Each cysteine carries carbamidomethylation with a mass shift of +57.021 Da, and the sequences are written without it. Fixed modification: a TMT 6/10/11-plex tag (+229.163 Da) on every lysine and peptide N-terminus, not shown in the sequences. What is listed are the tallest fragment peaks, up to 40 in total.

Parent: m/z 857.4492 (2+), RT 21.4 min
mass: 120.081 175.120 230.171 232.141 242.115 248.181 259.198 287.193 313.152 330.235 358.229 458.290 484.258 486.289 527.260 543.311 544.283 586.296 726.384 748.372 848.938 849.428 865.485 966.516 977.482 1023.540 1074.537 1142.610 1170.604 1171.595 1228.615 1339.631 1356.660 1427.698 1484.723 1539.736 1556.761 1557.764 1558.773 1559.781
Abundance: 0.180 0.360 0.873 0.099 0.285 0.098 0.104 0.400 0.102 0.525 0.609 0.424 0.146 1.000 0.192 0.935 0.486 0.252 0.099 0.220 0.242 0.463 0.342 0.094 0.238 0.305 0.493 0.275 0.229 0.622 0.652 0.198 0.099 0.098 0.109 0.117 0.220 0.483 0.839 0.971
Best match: GAQGPPGATGFP[Oxidation]GAAGR, 70%
Observed mass: 1712.884 Da
Fragment assignments: [(120.08, "imm. F"), (175.12, "y1"), (230.17, "tag ion"), (232.14, "y2"), (242.12, "internal P[Oxidation]GA"), (259.20, "a1"), (287.19, "b1"), (313.15, "internal P[Oxidation]GAA"), (330.24, "a2"), (358.23, "b2"), (458.29, "a3"), (486.29, "b3"), (527.26, "y6-NH3"), (543.31, "b4"), (544.28, "y6"), (586.30, "y13 2+"), (748.37, "y8"), (848.94, "prec-NH3 2+"), (849.43, "y9"), (865.49, "b8"), (966.52, "b9"), (977.48, "y11"), (1023.54, "b10"), (1074.54, "y12"), (1142.61, "a11"), (1170.60, "b11"), (1171.60, "y13"), (1228.62, "y14"), (1339.63, "y15-NH3"), (1356.66, "y15"), (1427.70, "y16")]

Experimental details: Organism of origin: Homo sapiens. Sample conditions: run type: fraction series; material: synovial tissue; mixed groups: rheumatoid arthritis pools and osteoarthritis pools; extract: high pH reversed-phase peptide fraction. The proteins were cleaved with trypsin. Instrument and fragmentation method: Q Exactive, HCD.